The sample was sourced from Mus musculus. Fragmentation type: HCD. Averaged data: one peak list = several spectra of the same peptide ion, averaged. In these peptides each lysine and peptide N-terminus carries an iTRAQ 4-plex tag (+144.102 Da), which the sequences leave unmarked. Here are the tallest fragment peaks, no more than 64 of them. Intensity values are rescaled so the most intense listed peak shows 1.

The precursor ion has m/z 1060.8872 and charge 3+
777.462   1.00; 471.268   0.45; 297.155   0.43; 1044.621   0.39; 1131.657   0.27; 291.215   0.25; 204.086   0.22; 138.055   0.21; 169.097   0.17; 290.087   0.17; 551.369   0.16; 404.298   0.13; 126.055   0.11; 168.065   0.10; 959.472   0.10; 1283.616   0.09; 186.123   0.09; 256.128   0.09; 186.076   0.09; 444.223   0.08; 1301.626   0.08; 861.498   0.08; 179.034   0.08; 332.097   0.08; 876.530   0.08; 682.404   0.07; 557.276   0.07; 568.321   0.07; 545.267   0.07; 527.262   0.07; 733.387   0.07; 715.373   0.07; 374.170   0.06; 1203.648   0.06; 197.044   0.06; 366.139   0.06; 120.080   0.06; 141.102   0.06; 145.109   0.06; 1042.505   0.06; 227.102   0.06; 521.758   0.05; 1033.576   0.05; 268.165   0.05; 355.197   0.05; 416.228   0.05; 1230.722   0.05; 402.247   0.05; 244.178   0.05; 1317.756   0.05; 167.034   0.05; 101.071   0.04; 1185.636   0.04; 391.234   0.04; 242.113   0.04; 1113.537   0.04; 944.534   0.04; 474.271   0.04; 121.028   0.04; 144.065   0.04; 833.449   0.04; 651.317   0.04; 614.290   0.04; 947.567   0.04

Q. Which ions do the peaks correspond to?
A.
291.215  y1 +K
404.298  y2 +L
551.369  y3 +F
777.462  y5 +PE
876.530  y6 +V
947.567  y7 +A
1044.621  y8 +P
1131.657  y9 +S
1230.722  y10 +V
1317.756  y11 +S
244.178  b1 +V
402.247  b3 +SA
959.472  b8
471.268  b4-H3PO4
568.321  b5-H3PO4
861.498  b8-H3PO4
1042.505  b9-H2O
1033.576  b10-H3PO4
1113.537  b10-H2O
1301.626  b12-H2O
141.102  int. PA-CO
169.097  int. PA
227.102  int. PE
256.128  int. SPA
268.165  int. PAV
297.155  int. PAQ
355.197  int. VSPA
374.170  int. PEF
391.234  int. PPPV
444.223  int. PAQF
545.267  int. PAQFT
101.071  imm. Q
120.080  imm. F
145.109  cleaved tag

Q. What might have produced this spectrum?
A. VSAS[+79.9663]PPPVTASTPAQFTSVSPAVPEFLK (very high, 99%)

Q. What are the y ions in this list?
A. y1, y2, y3, y5, y6, y7, y8, y9, y10 and y11.